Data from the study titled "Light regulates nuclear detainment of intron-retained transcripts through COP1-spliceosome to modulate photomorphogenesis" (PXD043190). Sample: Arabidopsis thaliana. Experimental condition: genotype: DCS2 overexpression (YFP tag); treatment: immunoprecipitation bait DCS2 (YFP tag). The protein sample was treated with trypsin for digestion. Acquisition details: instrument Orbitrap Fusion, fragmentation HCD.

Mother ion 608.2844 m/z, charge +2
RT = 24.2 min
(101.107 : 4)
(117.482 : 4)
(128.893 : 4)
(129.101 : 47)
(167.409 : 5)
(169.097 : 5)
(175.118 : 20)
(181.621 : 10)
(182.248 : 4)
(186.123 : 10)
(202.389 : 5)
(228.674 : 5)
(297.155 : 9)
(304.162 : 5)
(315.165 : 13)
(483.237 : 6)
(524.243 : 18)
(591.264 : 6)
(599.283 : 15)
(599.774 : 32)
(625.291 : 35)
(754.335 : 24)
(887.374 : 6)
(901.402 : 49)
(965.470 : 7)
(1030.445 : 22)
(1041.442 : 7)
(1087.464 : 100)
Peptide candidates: {"KGEFETGYER": 0.99}
Theoretical neutral mass: 1214.5568 Da; Precursor error: -2.1 ppm; Matched intensity: 77%; Observed mass: 1214.554 Da; Order not fixed by the main ion series: G7-Y8
Matched peaks:
  1087.464 y9
  901.402 y7
  625.291 y5
  599.774 p-NH3^2+
  754.335 y6
  1030.445 y8
  175.118 y1
  524.243 y4
  599.283 p-H2O^2+
  315.165 b3
  186.123 b2
  297.155 b3-H2O
  1041.442 b9
  304.162 y2
  169.097 b2-NH3
  101.107 a1